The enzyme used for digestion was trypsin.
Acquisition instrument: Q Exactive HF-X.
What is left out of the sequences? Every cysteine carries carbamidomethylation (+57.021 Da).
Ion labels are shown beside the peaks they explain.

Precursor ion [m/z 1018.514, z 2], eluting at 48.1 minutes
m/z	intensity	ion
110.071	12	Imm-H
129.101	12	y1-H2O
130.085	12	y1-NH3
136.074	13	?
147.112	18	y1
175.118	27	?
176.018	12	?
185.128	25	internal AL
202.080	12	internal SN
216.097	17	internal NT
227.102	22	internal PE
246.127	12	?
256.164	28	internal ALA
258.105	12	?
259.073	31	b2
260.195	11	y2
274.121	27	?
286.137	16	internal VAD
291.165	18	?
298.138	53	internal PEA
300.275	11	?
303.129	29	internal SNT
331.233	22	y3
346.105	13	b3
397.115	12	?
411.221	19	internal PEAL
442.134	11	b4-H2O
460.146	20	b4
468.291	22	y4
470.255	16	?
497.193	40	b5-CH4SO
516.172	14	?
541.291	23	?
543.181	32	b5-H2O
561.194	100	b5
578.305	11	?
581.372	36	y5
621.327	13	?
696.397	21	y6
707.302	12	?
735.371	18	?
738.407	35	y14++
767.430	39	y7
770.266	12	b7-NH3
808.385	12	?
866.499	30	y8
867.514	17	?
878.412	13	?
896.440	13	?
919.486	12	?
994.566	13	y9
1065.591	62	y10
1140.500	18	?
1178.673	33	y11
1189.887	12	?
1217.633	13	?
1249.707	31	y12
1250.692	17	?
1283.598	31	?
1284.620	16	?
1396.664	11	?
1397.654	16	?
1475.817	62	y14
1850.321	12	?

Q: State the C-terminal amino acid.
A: The residue is lysine (K).

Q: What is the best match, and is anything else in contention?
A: [-17.0265]-QM[+15.9949]SNTPEALAQVADLHALK
P(correct): 99%

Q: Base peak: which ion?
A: m/z: 561.194 | Ion: b5 | Description: the first 5 residues (QMSNT), charge 1+

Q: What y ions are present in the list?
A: y1, y2, y3, y4, y5, y6, y7, y8, y9, y10, y11, y12 and y14.

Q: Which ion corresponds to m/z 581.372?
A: For m/z 581.372, the assignment is y5: the last 5 residues (LHALK), charge 1+.